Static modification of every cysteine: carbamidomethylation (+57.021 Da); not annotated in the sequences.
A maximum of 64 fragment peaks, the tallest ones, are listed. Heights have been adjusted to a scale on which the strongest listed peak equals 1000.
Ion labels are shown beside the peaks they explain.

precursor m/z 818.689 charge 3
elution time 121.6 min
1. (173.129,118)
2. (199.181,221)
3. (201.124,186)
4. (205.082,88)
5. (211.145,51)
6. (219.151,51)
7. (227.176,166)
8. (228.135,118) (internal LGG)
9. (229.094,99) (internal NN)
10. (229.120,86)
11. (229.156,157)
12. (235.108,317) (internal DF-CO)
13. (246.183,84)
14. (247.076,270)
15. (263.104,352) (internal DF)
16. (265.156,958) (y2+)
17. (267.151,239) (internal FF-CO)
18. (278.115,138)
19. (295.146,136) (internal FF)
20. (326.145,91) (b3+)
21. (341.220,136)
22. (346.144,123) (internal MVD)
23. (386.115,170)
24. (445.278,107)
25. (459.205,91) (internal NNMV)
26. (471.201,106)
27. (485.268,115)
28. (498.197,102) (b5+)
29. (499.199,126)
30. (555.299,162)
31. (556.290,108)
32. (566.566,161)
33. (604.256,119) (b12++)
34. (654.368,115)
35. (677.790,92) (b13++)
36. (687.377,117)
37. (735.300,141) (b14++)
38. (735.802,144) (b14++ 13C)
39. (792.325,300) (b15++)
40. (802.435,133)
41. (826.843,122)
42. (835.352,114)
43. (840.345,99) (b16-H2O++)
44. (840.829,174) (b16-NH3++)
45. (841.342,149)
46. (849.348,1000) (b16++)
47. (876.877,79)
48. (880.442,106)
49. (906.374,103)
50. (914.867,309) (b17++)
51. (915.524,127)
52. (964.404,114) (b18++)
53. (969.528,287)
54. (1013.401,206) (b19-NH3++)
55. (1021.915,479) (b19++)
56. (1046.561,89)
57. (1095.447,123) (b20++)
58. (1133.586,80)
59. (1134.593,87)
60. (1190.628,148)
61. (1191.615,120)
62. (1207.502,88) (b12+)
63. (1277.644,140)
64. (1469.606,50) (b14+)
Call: STHGDTHLGGEDFDNNMVDFFV (confidence 0.99)
Mods: none
Matched intensity: 55%
Cleavages seen: 11 of 21
Source protein: Heat shock protein 70 (NEMVEDRAFT_v1g195315, A7T144)
Protein positions: 221-242
Taxon: Nematostella vectensis
Termini: one end was not made by the enzyme

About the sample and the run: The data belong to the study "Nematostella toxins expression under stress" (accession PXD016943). The biological source of the sample is Nematostella vectensis. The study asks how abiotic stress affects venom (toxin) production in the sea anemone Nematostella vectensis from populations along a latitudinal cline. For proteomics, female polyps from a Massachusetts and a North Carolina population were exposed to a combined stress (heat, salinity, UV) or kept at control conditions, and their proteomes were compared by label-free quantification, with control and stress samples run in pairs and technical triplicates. Conditions of this sample: material: whole polyps (3 females pooled); strain: North Carolina population; treatment: control (20 °C, normal conditions). The proteins underwent trypsin digestion. Tandem mass spectra were obtained on Q Exactive by means of HCD fragmentation.